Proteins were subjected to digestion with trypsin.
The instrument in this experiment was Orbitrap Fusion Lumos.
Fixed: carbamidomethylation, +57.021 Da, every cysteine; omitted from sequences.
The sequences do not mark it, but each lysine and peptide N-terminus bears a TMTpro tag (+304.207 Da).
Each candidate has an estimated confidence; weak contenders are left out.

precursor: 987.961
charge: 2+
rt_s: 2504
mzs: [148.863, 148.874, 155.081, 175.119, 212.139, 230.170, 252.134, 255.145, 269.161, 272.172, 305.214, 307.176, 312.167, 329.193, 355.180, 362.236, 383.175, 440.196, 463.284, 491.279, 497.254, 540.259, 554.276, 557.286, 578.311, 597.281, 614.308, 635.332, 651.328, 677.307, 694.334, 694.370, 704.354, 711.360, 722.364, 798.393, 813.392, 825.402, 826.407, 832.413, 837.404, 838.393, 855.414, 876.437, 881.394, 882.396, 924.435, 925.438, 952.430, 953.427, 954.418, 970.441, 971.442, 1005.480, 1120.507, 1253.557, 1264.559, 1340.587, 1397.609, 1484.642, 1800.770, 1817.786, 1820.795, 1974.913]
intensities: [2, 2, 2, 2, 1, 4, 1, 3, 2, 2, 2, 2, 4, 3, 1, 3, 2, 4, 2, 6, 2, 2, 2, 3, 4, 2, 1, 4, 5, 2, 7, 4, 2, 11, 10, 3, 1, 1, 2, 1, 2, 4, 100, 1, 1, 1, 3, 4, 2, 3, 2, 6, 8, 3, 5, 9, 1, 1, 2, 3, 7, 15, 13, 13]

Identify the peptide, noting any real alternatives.
GESGSPGEN[Deamidated]GSPGPMGPR 99%

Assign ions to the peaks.
ion	m/z
int. PG	155.081
y1	175.119
int. PGP	252.134
y2-NH3	255.145
y2	272.172
intact tag	305.214
y3-NH3	312.167
y3	329.193
b1	362.236
int. PGPM	383.175
int. PGPMG	440.196
a2	463.284
b2	491.279
y5-NH3	540.259
y5	557.286
b3	578.311
y6-NH3	597.281
y6	614.308
b4	635.332
y7-NH3	694.334
a5	694.370
b5-H2O	704.354
y7	711.360
b5	722.364
y8	798.393
y9-H2O	837.404
y9-NH3	838.393
y9	855.414
b7	876.437
y10-H2O	952.430
y10	970.441
b8	1005.480
b9	1120.507
y13	1253.557
b11	1264.559
y14	1340.587
y15	1397.609
y16	1484.642
p	1974.913

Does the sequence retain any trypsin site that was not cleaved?
No missed cleavages.